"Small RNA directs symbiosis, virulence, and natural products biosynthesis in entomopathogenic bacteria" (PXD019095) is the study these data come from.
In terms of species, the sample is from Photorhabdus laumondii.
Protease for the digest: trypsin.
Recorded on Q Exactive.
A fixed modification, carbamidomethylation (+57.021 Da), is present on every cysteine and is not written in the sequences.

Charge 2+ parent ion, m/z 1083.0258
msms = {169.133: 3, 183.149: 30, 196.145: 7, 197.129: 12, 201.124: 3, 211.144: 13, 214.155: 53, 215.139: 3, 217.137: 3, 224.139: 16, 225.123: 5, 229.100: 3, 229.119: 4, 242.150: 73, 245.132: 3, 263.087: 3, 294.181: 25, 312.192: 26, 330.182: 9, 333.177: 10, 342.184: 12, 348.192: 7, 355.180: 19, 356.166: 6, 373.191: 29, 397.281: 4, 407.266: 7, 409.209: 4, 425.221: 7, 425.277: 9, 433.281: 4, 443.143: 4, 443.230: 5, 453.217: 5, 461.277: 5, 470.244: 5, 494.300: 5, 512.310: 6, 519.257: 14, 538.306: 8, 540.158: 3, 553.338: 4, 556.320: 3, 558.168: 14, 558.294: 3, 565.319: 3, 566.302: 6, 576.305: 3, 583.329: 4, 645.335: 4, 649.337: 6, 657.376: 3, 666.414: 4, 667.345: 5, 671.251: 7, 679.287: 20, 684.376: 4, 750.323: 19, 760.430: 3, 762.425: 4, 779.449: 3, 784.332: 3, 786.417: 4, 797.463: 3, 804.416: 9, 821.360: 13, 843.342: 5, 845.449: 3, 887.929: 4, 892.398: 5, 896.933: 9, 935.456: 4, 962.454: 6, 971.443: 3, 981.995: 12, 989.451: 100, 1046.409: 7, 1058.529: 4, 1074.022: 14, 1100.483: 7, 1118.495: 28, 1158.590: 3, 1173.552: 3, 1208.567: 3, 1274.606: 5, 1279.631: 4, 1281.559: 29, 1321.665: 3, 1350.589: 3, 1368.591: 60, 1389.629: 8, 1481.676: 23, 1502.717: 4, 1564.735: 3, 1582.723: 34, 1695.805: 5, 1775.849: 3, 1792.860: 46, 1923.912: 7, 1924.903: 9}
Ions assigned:
333.18: y3 +GEK
519.26: y4 +W
679.29: y5 +C
750.32: y6 +A
821.36: y7 +A
892.40: y8 +A
989.45: y9 +P
1118.50: y10 +E
1281.56: y11 +Y
1368.59: y12 +S
1481.68: y13 +L
1582.72: y14 +T
1695.81: y15 +I
1792.86: y16 +P
896.93: y16++
1923.91: y17 +M
962.45: y17++
242.15: b2 +QI
373.19: b3 +M
470.24: b4 +P
583.33: b5 +I
684.38: b6 +T
797.46: b7 +L
971.44: y9-H2O
1100.48: y10-H2O
1350.59: y12-H2O
887.93: y16-H2O++
224.14: b2-H2O
225.12: b2-NH3
355.18: b3-H2O
356.17: b3-NH3
453.22: b4-NH3
565.32: b5-H2O
566.30: b5-NH3
667.35: b6-NH3
779.45: b7-H2O
1158.59: b10-H2O
214.16: a2
1074.02: precursor-H2O++
183.15: PI-CO internal
197.13: IT-H2O internal
201.12: LS internal
211.14: PI internal
215.14: IT internal
217.14: IM-CO internal
229.10: MP internal
245.13: IM internal
294.18: PIT-H2O internal
312.19: PIT internal
342.18: IMP internal
425.28: PITL internal
443.23: MPIT internal
512.31: PITLS internal
1924.90: y17 13C
Candidate: QIMPITLSYEPAAACWGEK
Estimated probability: 0.99
Mods: only the fixed ones
Elemental formula: C97H149N23O29S2
Calculated mass: 2164.0333 Da
Backbone bonds with an ion: 15 of 18
Protein's organism: Photorhabdus laumondii
Measured neutral mass: 2164.037 Da